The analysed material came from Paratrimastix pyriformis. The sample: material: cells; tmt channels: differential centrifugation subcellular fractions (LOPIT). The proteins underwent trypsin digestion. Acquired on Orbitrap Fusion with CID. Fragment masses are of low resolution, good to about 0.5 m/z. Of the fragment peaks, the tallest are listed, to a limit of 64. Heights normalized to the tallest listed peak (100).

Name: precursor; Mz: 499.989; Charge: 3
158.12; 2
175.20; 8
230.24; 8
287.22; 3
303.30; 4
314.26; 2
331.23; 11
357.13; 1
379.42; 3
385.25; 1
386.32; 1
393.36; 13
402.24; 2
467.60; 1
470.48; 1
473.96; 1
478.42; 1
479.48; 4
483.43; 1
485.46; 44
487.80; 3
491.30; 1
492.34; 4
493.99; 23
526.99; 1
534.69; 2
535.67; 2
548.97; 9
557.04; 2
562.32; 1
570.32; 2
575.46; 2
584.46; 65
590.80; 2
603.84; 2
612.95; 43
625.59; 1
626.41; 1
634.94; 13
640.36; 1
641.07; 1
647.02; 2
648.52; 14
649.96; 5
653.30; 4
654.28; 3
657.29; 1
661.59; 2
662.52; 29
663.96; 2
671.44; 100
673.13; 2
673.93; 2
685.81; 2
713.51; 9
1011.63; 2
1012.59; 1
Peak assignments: 584.46 (y9++ or b7++), 612.95 (b8++), 662.52 (b9++), 493.99 (p-H2O+++), 393.36 (b3++), 331.23 (y3+ or b1+), 548.97 (b6++), 713.51 (y7+), 175.20 (y1+), 492.34 (b5++), 303.30 (a1+), 314.26 (y3-NH3+)
Possible peptides:
1) (+229.16)-TPK(+229.16)PTLAGVR, 99%
Mods: a TMT 6/10/11-plex tag on the N-terminus and a TMT 6/10/11-plex tag on K3; Elemental formula: C62[13C]8H122N16[15N]2O17; Monoisotopic mass: 1496.9444 Da; Matched intensity: 47%; Backbone bonds with an ion: 5 of 9; Source protein: EIF5-mimic protein (PAPYR_8504, A0ABQ8UFZ7); Residues: 6-15; Neutral mass: 1496.945 Da; Order not fixed by the main ion series: T1-K3, P4-T5, A7-G8